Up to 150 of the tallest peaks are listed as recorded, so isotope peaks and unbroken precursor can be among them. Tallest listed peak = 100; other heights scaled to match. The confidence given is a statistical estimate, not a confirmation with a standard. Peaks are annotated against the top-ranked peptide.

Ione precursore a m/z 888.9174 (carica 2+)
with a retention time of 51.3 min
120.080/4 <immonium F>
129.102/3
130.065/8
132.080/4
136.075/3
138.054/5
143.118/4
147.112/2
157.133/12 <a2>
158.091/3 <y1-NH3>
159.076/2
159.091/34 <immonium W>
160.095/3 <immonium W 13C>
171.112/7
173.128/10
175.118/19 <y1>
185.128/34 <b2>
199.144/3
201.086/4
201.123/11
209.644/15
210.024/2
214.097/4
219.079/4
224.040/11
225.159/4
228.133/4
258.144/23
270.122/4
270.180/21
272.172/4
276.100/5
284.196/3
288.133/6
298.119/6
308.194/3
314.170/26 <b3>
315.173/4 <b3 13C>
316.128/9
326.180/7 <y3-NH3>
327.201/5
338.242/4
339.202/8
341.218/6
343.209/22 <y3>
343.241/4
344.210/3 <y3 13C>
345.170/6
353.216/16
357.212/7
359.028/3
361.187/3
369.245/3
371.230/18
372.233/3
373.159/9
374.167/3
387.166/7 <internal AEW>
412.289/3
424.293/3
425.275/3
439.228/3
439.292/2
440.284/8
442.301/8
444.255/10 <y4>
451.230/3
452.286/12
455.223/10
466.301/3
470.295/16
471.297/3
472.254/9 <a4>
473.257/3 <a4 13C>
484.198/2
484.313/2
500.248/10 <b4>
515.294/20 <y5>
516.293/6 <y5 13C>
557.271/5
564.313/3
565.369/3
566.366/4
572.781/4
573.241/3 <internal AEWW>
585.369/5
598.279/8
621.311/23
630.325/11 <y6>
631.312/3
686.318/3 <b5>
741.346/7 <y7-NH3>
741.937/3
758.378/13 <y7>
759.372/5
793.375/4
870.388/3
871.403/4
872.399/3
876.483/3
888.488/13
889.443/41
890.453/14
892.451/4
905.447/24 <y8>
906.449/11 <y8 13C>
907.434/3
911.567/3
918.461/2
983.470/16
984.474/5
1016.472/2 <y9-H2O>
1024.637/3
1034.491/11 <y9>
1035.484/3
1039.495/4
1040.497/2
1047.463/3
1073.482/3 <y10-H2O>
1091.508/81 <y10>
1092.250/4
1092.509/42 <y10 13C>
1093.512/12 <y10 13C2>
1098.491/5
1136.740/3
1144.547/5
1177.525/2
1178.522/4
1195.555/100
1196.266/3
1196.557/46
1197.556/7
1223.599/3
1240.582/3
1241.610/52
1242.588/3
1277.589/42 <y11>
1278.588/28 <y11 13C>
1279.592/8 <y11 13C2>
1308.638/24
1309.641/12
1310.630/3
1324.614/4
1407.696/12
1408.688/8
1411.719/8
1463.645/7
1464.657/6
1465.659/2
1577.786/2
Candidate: LAEWWGEFQDATPAR
Est. probability: 0.99
Modifications: none
Cleavages seen: 12 of 14
Measured neutral mass: 1775.820 Da

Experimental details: Digested with trypsin. What were the spectra measured on? Q Exactive HF.